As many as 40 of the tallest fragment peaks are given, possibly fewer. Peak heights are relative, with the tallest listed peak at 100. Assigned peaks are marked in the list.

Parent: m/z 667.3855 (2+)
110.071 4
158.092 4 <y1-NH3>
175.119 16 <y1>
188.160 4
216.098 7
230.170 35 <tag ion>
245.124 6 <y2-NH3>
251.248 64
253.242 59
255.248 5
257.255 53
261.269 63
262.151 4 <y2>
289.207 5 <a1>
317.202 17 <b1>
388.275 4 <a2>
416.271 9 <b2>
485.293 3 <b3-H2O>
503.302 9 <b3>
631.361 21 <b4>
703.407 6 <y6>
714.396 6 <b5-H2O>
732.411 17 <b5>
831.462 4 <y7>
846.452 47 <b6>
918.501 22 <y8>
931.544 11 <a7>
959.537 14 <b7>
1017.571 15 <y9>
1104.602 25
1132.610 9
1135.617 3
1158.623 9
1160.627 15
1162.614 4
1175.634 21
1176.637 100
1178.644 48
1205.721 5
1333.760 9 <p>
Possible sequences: {"(tmt)-SVSQTNLLSR": "high, 99%"}
Mods: a TMT 6/10/11-plex tag on the N-terminus | Elemental formula: C53[13C]4H101N16[15N]O19 | Theoretical neutral mass: 1332.7564 Da | Share of listed intensity explained: 37% | Backbone bonds with an ion: 9 of 9 | Protein's organism: Mytilus galloprovincialis | Measured neutral mass: 1332.756 Da | Stretches of unproven order: none

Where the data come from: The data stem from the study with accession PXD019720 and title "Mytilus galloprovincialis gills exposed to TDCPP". The sample was obtained from Mytilus galloprovincialis. Experimental condition: run type: fraction series; material: gills; mixed conditions: control, solvent control (acetone) and TDCPP 10 µg/L at 7 and 28 days; extract: high pH reversed-phase peptide fraction; fraction: fraction 6. Protein cleavage by trypsin. Measured on LTQ Orbitrap Elite.